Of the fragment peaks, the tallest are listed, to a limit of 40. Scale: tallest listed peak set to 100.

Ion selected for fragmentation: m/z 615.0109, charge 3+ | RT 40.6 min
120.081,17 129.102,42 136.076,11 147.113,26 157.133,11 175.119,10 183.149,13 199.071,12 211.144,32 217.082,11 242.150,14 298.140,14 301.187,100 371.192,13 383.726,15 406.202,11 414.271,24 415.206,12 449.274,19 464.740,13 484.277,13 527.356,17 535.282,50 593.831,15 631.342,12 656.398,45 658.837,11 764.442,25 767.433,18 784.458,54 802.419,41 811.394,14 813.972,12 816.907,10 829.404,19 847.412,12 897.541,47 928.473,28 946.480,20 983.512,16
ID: ESVSSKQTVIQELLPGK [0.99]
PTMs: none; Elemental formula: C80H139N21O28; Order not fixed by the main ion series: E1-S2, S4-T8, P15-G16
What each peak is:
129.102  y1-18
147.113  y1
183.149  int LP-28
199.071  b2-18
211.144  int LP
217.082  b2
242.150  int IQ
298.140  b3-18
301.187  y3
371.192  int IQE
383.726  y7-18(2+)
414.271  y4
415.206  b8-18(2+)
449.274  y8(2+)
464.740  b9-18(2+)
484.277  int IQEL
527.356  y5
656.398  y6
658.837  b12(2+)
764.442  y14(2+)
767.433  y7-17
784.458  y7
813.972  y15(2+)
829.404  b8-18
847.412  b8
897.541  y8
928.473  b9-18
946.480  b9

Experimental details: Sample conditions: run type: standard. Fragmentation mode: HCD. The sample consists of synthetic peptides.